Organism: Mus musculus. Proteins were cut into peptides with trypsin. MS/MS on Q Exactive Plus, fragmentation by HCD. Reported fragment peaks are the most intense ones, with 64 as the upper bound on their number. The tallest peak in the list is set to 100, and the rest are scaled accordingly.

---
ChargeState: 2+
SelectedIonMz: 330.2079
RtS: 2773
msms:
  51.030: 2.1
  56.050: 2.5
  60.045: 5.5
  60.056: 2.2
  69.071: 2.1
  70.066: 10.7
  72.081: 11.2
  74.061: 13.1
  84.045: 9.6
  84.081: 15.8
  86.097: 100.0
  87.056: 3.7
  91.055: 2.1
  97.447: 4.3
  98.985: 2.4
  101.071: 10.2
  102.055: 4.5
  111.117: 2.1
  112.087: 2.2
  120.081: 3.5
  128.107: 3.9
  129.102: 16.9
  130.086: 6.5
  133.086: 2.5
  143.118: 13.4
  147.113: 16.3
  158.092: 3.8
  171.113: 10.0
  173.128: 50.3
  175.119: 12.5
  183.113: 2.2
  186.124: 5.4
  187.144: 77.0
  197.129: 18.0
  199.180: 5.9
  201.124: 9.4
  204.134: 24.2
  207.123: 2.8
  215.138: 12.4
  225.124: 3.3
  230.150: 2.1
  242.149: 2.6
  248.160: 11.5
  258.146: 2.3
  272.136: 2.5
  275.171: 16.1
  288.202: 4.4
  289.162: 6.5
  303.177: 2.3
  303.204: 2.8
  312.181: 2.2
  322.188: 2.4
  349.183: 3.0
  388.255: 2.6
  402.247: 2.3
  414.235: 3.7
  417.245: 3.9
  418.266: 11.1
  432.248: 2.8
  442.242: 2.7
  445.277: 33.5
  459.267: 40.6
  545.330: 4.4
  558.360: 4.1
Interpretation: TLGLAGK
Estimated probability: 0.99
Competing matches: none close
PTMs: none; Molecular formula: C29H54N8O9; Monoisotopic mass: 658.4014 Da; Mass error: -0.2 ppm; Bond coverage: 6 of 6; Species: Mus musculus; Order not shown by the fragments: none
Marked peaks: {"a1": 74.061, "imm K-NH3": 84.081, "imm L/I": 86.097, "y1-H2O": 129.102, "y1-NH3": 130.086, "int LG-CO": 143.118, "y1": 147.113, "int LG": 171.113, "y2-H2O": 186.124, "a2": 187.144, "b2-H2O": 197.129, "y2": 204.134, "b2": 215.138, "int GLA": 242.149, "y3-NH3": 258.146, "y3": 275.171, "y4": 388.255, "y5": 445.277, "y6": 558.360}